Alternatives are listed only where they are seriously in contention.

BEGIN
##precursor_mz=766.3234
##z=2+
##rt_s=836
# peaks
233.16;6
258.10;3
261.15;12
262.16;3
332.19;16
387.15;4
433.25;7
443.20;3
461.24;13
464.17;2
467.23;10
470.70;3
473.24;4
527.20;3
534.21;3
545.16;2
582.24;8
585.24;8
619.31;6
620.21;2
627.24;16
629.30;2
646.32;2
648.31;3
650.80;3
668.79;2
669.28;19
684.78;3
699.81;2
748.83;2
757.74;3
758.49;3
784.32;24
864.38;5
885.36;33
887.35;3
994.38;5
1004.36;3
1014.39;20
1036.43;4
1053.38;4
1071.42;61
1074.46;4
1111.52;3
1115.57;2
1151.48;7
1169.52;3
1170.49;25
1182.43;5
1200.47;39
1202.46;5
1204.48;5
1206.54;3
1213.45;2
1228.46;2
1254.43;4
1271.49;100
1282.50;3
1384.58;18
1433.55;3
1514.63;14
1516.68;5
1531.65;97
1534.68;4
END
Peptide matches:
- FLAEGETDSDEYR, probability 99%
Theoretical neutral mass: 1530.6474 Da
Precursor mass error: -9.9 ppm
Bond coverage: 10 of 12
Source protein: Methyl-accepting chemotaxis protein McpR, putative (CC_2810, Q9A4M0)
Taxon: Caulobacter vibrioides
Cleavage: one end was not made by the enzyme
Explained peaks: 233.16: a(2), 261.15: b(2), 332.19: b(3), 387.15: int. AEGE, 461.24: b(4), 467.23: y(3), 527.20: y(9)-H2O++, 582.24: y(4), 627.24: y(11)-H2O++, 629.30: b(6)-H2O, 669.28: y(5), 784.32: y(6), 885.36: y(7), 1014.39: y(8), 1071.42: y(9), 1182.43: y(10)-H2O, 1200.47: y(10), 1271.49: y(11), 1384.58: y(12), 1531.65: p

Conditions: Protease for the digest: trypsin. The mass spectrometer used for acquisition was timsTOF Pro.